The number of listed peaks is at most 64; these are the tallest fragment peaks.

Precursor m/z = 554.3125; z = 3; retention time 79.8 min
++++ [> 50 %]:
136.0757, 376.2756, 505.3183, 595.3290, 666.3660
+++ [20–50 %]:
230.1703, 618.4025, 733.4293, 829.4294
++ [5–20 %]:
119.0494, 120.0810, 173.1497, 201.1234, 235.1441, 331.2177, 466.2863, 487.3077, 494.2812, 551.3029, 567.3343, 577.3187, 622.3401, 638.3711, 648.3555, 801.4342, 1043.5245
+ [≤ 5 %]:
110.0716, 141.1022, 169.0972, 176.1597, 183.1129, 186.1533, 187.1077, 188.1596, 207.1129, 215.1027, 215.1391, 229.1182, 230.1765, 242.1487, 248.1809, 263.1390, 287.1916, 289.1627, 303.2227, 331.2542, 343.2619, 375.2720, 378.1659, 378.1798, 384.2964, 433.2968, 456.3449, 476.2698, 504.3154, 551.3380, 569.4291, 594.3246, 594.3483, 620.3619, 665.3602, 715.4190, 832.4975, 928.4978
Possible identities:
1. [+229.1629]-TYTAYVDLEK[+229.1629] [confident, 99%]
Theoretical neutral mass: 1659.9125 Da
Mass error: +1.9 ppm
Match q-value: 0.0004
Protein: Tyrosine--tRNA ligase, cytoplasmic (YARS1, P54577)
Species: Homo sapiens
Neutral mass: 1659.916 Da
Residues whose order the peaks leave open: none
Peak annotations:
mz,ion
136.0757,imm Y
187.1077,int(VD-CO)
201.1234,int(DL-CO)
215.1027,int(VD)
229.1182,int(DL)
230.1703,whole tag
235.1441,int(YV-CO)
263.1390,int(YV)
303.2227,a1
331.2177,b1
376.2756,y1
378.1659,int(YVD)
466.2863,a2
476.2698,b2-H2O
487.3077,y2-H2O
494.2812,b2
505.3183,y2
567.3343,a3
577.3187,b3-H2O
595.3290,b3
618.4025,y3
638.3711,a4
648.3555,b4-H2O
666.3660,b4
715.4190,y4-H2O
733.4293,y4
801.4342,a5
829.4294,b5
832.4975,y5
928.4978,b6
1043.5245,b7

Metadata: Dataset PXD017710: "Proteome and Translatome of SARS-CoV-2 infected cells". Sample organism: Homo sapiens. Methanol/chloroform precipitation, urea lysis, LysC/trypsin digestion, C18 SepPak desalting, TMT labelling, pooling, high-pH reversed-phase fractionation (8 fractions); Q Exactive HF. Recorded for this sample: run type: fraction series; material: cells; fraction: 4. The digesting enzyme was trypsin. Acquisition details: instrument Q Exactive HF, fragmentation HCD.